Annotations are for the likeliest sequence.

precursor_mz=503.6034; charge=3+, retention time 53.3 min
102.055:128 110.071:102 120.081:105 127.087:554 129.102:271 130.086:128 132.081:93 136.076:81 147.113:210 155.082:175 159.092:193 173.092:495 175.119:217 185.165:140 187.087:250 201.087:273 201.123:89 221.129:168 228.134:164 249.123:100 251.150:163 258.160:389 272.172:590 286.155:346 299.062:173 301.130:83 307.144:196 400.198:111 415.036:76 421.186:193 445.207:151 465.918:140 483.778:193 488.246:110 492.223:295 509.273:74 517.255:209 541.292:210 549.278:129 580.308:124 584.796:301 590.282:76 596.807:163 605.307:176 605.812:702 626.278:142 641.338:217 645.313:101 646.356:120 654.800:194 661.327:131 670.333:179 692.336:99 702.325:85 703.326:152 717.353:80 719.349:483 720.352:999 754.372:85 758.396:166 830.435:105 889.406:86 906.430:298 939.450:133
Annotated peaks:
  584.796 y10++
  129.102 y1-H2O+
  641.338 y11++
  147.113 y1+
  228.134 b3+
  626.278 y5+
  549.278 y9++
  130.086 y1-NH3+
  102.055 imm(E)
  754.372 y6+
  136.076 imm(Y)
Suggested sequence: GAVIATELKN[Deamidated]NSYK
Chance of being right: 45%
Not ruled out: GAVIATELKNN[Deamidated]SYK (45%)
The site of the modification is ambiguous.
Source protein: Eukaryotic translation initiation factor 3 subunit D (EIF3D, O15371)
Species: Homo sapiens
Precursor neutral mass: 1507.788 Da

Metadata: Species in the dataset: Escherichia coli and Homo sapiens. Digestion enzyme: trypsin. Setup: Orbitrap Eclipse, HCD.